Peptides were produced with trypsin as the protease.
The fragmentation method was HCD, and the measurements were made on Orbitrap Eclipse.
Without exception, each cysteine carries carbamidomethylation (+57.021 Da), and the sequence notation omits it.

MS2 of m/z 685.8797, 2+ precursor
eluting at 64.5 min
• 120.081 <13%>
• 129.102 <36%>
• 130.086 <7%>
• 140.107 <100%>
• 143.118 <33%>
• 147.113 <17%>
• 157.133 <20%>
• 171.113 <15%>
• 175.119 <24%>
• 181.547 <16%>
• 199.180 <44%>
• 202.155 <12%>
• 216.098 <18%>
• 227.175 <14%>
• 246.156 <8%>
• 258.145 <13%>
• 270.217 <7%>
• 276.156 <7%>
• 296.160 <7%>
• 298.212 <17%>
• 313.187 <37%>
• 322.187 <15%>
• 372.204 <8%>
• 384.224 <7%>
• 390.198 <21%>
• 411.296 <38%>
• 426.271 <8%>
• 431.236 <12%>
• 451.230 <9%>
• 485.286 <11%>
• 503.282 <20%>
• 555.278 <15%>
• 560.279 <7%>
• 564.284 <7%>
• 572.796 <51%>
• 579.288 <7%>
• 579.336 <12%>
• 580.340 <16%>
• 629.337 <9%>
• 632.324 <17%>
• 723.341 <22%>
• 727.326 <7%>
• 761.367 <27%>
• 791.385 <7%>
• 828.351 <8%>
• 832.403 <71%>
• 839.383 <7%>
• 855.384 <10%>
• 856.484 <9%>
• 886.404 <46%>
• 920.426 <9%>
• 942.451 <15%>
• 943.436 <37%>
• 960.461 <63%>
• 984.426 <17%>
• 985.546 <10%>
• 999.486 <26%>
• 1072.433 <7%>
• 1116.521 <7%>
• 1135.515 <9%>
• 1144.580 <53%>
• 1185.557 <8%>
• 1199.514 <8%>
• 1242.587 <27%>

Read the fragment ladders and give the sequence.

The precursor's neutral mass is 1369.745 Da, given m/z 685.8797 and charge 2+.

y ions: C-terminus first, starting mass water plus a proton (19.018):
y1 147.113: +128.095 = K
y2 276.156: +129.043 = E
y3 390.198: +114.042 = N
y4 503.282: +113.084 = L/I
y5 632.324: +129.042 = E
y6 761.367: +129.043 = E
y7 832.403: +71.036 = A
y8 960.461: +128.058 = Q
y(n) 1144.580: +184.119 = a mass that would fit A + L/I
Last y ion to MH+: 226.17 = a gap consistent with L/I + L/I

Here is the b series, read from the N-terminus and starting from a proton (1.007):
b2 227.175: +226.168 = a gap consistent with L/I + L/I
b(n) 411.296: +184.121 = a mass that would fit A + L/I

Sequence with mass gaps: (226.168 Da)(184.121 Da)QAEELNEK. Mass does not tell L from I, so L stands for either.

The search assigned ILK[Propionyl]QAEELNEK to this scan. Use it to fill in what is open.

Gap 226.168 -> IL (226.168)
Gap 184.121 -> K[Propionyl] (184.121)
Calculated mass 1369.745 Da; observed 1369.745 Da.

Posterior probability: 90%
Fragment matches: 129.102: y1-H2O, 130.086: y1-NH3, 147.113: y1, 199.180: a2, 227.175: b2, 258.145: y2-H2O, 270.217: LK[Propionyl]-CO internal, 276.156: y2, 298.212: LK[Propionyl] internal, 313.187: K[Propionyl]Q internal, 384.224: K[Propionyl]QA internal, 390.198: y3, 411.296: b3, 426.271: LK[Propionyl]Q internal, 503.282: y4, 564.284: y9-NH3++, 572.796: y9++, 629.337: y10++, 632.324: y5, 761.367: y6, 832.403: y7, 942.451: y8-H2O, 943.436: y8-NH3, 960.461: y8, 1144.580: y9